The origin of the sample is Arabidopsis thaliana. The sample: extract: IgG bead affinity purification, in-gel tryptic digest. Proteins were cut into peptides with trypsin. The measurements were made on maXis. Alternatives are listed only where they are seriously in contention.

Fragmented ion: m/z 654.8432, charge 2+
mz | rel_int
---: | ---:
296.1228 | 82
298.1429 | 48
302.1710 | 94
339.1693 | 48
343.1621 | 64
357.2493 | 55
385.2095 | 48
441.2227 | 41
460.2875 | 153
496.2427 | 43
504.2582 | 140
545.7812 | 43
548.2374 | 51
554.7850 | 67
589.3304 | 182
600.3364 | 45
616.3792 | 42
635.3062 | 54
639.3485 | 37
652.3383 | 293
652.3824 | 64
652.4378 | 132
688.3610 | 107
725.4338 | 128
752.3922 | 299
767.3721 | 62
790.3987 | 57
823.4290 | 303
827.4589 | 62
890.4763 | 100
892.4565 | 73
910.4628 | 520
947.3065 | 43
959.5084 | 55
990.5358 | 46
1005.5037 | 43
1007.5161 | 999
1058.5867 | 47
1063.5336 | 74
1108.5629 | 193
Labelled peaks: y4+ = 460.29; y5+ +E = 589.33; y6+ +Y = 752.39; y7+ +A = 823.43; y8+ +S = 910.46; y9+ +P = 1007.52; y9++ = 504.26; y10+ +T = 1108.56; y10++ = 554.79; b3+ +SIT = 302.17; y8-H2O+ = 892.46; y10-H2O++ = 545.78; internal PSAYE = 548.24
Top hit: SITPSAYEATLR, 0.99
Modified residues: none
Elemental formula: C57H93N15O20
Precursor error: -0.2 ppm
Backbone bonds with an ion: 7 of 11
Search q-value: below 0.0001